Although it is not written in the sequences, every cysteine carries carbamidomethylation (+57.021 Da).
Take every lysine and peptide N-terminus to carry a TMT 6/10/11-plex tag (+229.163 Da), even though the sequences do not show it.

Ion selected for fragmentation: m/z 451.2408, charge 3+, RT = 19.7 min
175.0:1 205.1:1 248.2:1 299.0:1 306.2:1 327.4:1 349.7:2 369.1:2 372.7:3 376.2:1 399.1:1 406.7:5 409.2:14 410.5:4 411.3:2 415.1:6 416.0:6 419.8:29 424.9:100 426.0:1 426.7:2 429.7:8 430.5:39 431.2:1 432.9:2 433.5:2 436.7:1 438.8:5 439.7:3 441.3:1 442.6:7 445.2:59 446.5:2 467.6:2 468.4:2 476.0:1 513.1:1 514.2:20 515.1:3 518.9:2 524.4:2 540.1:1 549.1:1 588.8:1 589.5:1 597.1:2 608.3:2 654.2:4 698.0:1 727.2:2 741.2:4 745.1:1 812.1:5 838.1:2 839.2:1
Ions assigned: y3 +PHR at 409.2, y5 +GM at 597.1, y6 +G at 654.2, y7 +S at 741.2, y8++ +P at 419.8, b2 +GQ at 415.1, b3 +V at 514.2, b7++ at 406.7, precursor-H2O+++ at 445.2, b3 isotope at 515.1
Candidate: GQVPSGGMPHR, very strong, 99%
PTMs: only the fixed ones | Chemical formula: C54[13C]4H95N18[15N]O16S | Precursor error: -1.8 ppm | Protein match: Protein dispatched homolog 2 (Disp2, Q8CIP5) | Protein positions: 526-536 | Protein's organism: Mus musculus | Order not fixed by the main ion series: G1-Q2, P9-R11

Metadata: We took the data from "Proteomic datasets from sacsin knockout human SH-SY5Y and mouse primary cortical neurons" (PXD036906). The sample was obtained from Mus musculus. The peptides result from digestion with trypsin. Fragmentation: CID. MS2 resolution: low (0.5 m/z tolerance).